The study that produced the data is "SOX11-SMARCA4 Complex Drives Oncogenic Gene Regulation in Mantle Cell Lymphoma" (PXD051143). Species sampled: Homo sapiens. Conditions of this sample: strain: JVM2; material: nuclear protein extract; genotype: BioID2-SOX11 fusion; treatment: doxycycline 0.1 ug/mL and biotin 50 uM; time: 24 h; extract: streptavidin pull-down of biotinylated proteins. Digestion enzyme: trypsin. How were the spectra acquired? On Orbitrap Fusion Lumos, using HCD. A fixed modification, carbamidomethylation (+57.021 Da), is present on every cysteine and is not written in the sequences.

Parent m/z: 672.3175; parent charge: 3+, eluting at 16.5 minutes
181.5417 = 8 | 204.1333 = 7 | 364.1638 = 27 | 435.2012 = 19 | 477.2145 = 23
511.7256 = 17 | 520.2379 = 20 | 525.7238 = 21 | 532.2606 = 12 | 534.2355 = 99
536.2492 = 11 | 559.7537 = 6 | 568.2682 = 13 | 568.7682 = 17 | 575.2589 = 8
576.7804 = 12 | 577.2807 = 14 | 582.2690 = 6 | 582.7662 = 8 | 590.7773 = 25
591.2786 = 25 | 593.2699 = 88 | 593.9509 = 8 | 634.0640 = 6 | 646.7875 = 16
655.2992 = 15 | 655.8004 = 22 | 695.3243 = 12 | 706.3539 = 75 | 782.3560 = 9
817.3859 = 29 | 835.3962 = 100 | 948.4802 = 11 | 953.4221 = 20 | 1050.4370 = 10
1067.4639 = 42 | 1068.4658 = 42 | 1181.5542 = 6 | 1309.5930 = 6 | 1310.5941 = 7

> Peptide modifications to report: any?
Modifications to report: none.

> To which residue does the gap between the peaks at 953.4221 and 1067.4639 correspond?
The match is asparagine (N): gap 114.0418, residue mass 114.0429.

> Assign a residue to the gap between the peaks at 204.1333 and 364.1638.
Between the peaks lies a gap of 160.0305, matching cysteine (C) with carbamidomethylation, for which the residue mass is 160.0306.

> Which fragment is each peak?
204.1333 y2 +GK; 364.1638 y3 +C; 435.2012 y4 +A; 536.2492 y5 +T; 593.2699 y6 +G; 706.3539 y7 +L; 835.3962 y8 +E; 948.4802 y9 +I; 532.2606 b5; 695.3243 b6 +Y; 782.3560 b7 +S; 953.4221 b9 +GN; 477.2145 b9++; 1067.4639 b10 +N; 534.2355 b10++; 590.7773 b11++ +I; 1309.5930 b12 +E; 655.2992 b12++; 575.2589 y6-H2O; 817.3859 y8-H2O; 1050.4370 b10-NH3; 525.7238 b10-NH3++; 582.2690 b11-NH3++; 646.7875 b12-NH3++; 582.7662 b11-NH3++ 13C; 591.2786 b11++ 13C; 655.8004 b12++ 13C; 1068.4658 b10 13C; 1310.5941 b12 13C

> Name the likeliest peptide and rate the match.
- TGVHHYSGNNIELGTACGK | 99%

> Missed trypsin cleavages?
No, none.